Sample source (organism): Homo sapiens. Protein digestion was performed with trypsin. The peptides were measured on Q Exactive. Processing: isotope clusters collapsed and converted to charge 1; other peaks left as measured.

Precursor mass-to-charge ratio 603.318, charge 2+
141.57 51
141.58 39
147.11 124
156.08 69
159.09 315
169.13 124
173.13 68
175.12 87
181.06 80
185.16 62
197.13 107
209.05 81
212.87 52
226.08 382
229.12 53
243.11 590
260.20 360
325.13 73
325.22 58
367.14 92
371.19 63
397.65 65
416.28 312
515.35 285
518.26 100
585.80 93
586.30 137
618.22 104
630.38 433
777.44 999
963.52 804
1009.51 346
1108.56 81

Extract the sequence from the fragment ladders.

Taking the precursor at m/z 603.318 with its charge of 2+, we get a neutral mass of 1204.621 Da.

y ions read from the C-terminal end; the starting point is water plus a proton (19.018):
y1 147.11: +128.09 = K
y2 260.20: +113.09 = L/I
y4 416.28: +156.08 = a gap consistent with G + V
y5 515.35: +99.07 = V
y6 630.38: +115.03 = D
y7 777.44: +147.06 = F
y8 963.52: +186.08 = W
Delta (MH+ - last y): 242.11 = a gap consistent with E + L/I, or N + Q

Result: [242.11 Da]WFDV[156.08 Da]LK, incomplete where a mass is shown. Each L may be isoleucine.

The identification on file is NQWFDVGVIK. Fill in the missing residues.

The gap of 242.11 is NQ, calculated 242.102.
The gap of 156.08 is GV, calculated 156.090.
Peptide mass: 1204.624 Da (calculated).

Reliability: 0.99
Matched peaks: 147.11 -> y1; 260.20 -> y2; 416.28 -> y4; 515.35 -> y5; 630.38 -> y6; 777.44 -> y7; 963.52 -> y8; 243.11 -> b2; 226.08 -> b2-NH3; 371.19 -> int(DVGV); 159.09 -> W immonium